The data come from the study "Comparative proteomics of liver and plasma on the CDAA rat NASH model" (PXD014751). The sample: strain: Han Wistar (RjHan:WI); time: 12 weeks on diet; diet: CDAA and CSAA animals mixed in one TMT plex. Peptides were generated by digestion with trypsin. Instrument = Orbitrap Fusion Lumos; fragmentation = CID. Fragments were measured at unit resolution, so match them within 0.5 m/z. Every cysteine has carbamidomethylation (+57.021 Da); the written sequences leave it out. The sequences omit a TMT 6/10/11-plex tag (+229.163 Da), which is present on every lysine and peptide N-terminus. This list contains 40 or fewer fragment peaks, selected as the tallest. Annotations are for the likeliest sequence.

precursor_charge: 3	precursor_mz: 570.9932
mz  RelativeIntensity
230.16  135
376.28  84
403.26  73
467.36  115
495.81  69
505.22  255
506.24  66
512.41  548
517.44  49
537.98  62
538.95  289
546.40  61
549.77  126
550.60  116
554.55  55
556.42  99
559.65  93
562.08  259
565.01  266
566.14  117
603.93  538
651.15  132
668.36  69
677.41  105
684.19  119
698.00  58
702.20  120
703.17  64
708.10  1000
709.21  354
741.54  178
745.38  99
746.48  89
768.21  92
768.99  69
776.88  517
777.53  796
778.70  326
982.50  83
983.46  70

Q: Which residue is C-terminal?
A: The residue is lysine (K).

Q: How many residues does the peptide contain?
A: Number of residues: 10.

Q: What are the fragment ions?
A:
| m/z | ion |
|---|---|
| 376.28 | y1 |
| 403.26 | b3²⁺ |
| 467.36 | b5²⁺ |
| 495.81 | b6²⁺ |
| 505.22 | y2 |
| 506.24 | y2+i |
| 546.40 | b7²⁺ |
| 565.01 | prec-H2O³⁺ |
| 603.93 | b8²⁺ |
| 668.36 | b9²⁺ |
| 698.00 | y9²⁺ |
| 777.53 | a3 |

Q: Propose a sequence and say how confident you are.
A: SMKGAGTDEK [0.99]

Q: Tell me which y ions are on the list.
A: y1, y2 and y9.